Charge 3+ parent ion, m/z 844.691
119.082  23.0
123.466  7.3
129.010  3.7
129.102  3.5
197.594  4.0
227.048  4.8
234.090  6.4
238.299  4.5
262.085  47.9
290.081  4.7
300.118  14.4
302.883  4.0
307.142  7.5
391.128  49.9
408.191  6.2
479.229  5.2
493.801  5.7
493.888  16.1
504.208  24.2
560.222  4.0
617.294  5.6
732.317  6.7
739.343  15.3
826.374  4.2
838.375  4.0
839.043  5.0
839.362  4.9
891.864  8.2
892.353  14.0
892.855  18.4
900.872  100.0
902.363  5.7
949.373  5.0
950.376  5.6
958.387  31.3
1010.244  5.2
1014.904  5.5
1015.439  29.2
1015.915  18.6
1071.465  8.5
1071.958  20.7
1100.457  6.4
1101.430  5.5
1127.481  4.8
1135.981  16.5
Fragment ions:
307.142	y2
408.191	y3
479.229	y4
739.343	y6
826.374	y7
1100.457	y10
900.872	y16²⁺
958.387	y17²⁺
1071.465	y19²⁺
1135.981	y20²⁺
262.085	b2
391.128	b3
504.208	b4
617.294	b5
732.317	b6
129.102	y1-H2O
891.864	y16-H2O²⁺
892.353	y16-NH3²⁺
949.373	y17-H2O²⁺
1127.481	y20-NH3²⁺
234.090	a2
290.081	int. C[Carbamidomethyl]E
892.855	y16-NH3²⁺ 13C
1071.958	y19²⁺ 13C
Sequence: TC[Carbamidomethyl]ELLDPC[Carbamidomethyl]SKNNGGC[Carbamidomethyl]SPYATC[Carbamidomethyl]K
P(correct): 0.99
Calculated mass: 2531.0549 Da; Share of listed intensity explained: 70%; From protein: Stabilin-1 (STAB1, Q9NY15); Taxon: Homo sapiens; Residues whose order the peaks leave open: T1-C2, P7-N12, G13-C15, P17-Y18, C21-K22

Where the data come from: Organism of origin: Homo sapiens. Experimental condition: clinical group: acute myeloid leukemia; method: Q Exactive LC-MS/MS. The enzyme used for digestion was trypsin. The spectra were recorded with HCD fragmentation.